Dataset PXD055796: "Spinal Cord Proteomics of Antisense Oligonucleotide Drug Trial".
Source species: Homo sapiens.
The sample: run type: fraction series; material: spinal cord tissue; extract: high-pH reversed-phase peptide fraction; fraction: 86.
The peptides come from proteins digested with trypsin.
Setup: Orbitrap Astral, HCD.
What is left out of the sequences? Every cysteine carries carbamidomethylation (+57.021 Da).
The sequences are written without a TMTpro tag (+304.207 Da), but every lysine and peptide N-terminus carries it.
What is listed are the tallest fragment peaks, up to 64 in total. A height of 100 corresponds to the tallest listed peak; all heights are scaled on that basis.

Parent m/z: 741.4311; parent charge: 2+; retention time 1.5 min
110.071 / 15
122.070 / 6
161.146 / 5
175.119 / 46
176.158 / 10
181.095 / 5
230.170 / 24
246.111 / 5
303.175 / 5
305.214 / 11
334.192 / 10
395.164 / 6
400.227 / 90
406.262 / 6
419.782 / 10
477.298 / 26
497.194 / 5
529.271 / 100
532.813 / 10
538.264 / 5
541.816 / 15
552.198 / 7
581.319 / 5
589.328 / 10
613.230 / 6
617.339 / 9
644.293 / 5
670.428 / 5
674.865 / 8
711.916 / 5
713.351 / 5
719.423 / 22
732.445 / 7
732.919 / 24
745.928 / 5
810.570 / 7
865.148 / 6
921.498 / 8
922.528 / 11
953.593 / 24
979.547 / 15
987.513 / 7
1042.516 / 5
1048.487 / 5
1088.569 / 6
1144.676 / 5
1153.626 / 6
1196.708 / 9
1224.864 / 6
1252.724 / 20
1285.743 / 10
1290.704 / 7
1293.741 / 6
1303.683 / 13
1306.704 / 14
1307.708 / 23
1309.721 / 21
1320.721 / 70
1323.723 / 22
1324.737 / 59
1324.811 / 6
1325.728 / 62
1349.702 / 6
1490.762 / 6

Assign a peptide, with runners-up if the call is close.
{"TKDEPQR": "98%"}

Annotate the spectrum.
175.119: y1, 303.175: y2, 305.214: whole tag, 400.227: y3, 406.262: b1, 529.271: y4, 532.813: b4-H2O++, 541.816: b4++, 644.293: y5, 732.919: p-NH3++, 810.570: a2, 953.593: b3, 1290.704: b6-NH3

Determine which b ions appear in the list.
b1, b3 and b4.

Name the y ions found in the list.
y1, y2, y3, y4 and y5.

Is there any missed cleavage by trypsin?
The peptide has 1, after K2.

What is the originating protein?
CD9 antigen (CD9, P21926), residues 134 to 140.